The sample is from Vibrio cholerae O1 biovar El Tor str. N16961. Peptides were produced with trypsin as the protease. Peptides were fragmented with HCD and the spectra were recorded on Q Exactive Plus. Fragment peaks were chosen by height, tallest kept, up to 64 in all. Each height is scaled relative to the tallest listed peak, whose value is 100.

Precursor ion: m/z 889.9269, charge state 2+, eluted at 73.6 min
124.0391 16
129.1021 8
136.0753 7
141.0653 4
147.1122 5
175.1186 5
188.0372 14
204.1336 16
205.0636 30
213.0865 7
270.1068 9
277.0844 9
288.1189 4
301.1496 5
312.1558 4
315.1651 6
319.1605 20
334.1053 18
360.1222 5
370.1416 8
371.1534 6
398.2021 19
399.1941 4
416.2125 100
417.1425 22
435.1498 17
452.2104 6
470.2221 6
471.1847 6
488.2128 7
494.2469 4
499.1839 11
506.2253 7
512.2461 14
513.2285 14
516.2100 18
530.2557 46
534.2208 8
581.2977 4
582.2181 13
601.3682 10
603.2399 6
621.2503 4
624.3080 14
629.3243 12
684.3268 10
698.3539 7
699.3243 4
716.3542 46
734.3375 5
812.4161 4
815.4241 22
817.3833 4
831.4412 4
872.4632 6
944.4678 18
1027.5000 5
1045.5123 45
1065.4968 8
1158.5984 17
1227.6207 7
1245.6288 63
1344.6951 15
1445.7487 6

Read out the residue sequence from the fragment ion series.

The neutral mass calculated from the precursor m/z 889.9269 and charge 2+ is 1777.839 Da.

y ladder as read from the C-terminus, with water plus a proton (19.018) as the base:
y1 147.1122: +128.0944 = K
y2 204.1336: +57.0214 = G
y3 319.1605: +115.0269 = perhaps D
y4 416.2125: +97.0520 = P
y5 530.2557: +114.0432 = N
y6 629.3243: +99.0686 = V
y7 716.3542: +87.0299 = S
y8 815.4241: +99.0699 = V
y9 944.4678: +129.0437 = E
y10 1045.5123: +101.0445 = T
y11 1158.5984: +113.0861 = L/I
y12 1245.6288: +87.0304 = S
y13 1344.6951: +99.0663 = V
y14 1445.7487: +101.0536 = T
From the end of the y ladder to the whole peptide (MH+): 333.10 = a gap that could be M(+15.99) + W

From a start of one proton (1.007), the b ions read from the N-terminal end:
b2 205.0636: +204.0563 = a gap that could be C + T, or G + M(+15.99)
b3 334.1053: +129.0417 = E
b4 435.1498: +101.0445 = T
b5 534.2208: +99.0710 = V
b6 621.2503: +87.0295 = S
b7 734.3375: +113.0872 = L/I

Result: [204.0563 Da]ETVSLTEVSVNP[115.0269 Da]GK, incomplete where a mass is shown. I and L are not distinguished.

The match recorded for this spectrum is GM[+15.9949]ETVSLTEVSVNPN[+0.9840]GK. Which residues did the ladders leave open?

204.0563 = GM[+15.9949] (calculated 204.057)
115.0269 = N[+0.9840] (calculated 115.027)
Its calculated mass is 1777.840 Da, and the precursor gives 1777.839.

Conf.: confident
Assigned peaks: y1-H2O (129.1021) | b2-CH4SO (141.0653) | y1 (147.1122) | y2 (204.1336) | b2 (205.0636) | internal PN[+0.9840] (213.0865) | b3-CH4SO (270.1068) | internal M[+15.9949]E (277.0844) | y3-H2O (301.1496) | y3 (319.1605) | b3 (334.1053) | b4-CH4SO (371.1534) | y4-H2O (398.2021) | y4 (416.2125) | b4-H2O (417.1425) | b4 (435.1498) | b5-CH4SO (470.2221) | a5 (506.2253) | y5-NH3 (513.2285) | b5-H2O (516.2100) | y5 (530.2557) | b5 (534.2208) | b6-H2O (603.2399) | b6 (621.2503) | y6 (629.3243) | y7-NH3 (699.3243) | y7 (716.3542) | b7 (734.3375) | y8 (815.4241) | y9 (944.4678) | y10-H2O (1027.5000) | y10 (1045.5123) | y11 (1158.5984) | y12-H2O (1227.6207) | y12 (1245.6288) | y13 (1344.6951) | y14 (1445.7487)